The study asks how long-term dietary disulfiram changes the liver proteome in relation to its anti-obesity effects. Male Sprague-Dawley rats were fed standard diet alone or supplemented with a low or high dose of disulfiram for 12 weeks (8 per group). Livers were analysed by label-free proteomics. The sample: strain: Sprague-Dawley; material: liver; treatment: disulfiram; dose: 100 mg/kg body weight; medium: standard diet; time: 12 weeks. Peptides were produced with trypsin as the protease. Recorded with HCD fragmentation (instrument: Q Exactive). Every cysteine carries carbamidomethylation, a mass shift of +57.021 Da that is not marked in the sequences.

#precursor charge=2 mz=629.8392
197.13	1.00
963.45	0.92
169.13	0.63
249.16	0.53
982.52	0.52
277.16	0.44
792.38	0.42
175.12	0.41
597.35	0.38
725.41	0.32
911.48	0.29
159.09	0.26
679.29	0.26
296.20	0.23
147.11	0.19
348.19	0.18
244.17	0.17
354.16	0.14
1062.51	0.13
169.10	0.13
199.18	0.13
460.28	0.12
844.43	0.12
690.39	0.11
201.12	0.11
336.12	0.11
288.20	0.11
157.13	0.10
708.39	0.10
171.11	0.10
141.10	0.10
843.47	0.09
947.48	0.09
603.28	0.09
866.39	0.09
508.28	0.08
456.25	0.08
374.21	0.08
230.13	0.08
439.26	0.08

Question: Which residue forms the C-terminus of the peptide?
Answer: It is arginine (R).

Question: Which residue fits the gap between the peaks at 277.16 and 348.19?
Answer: Here the gap is 71.03, a match for alanine (A) with its residue mass of 71.04.

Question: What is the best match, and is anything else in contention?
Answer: YLAWQHTALR (0.99)

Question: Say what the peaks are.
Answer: a2 249.16, y8 982.52, b2 277.16, y1 175.12, y5 597.35, y6 725.41, y7 911.48, immonium W 159.09, b3 348.19, y4 460.28, y2 288.20, y7++ 456.25

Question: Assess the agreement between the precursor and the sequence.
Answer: Calculated m/z: 629.8382; error: +1.6 ppm.

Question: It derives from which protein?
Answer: glutathione transferase (Gstt3, A0A8I6GKZ0), residues 155 to 164 (shared; other genes: 1).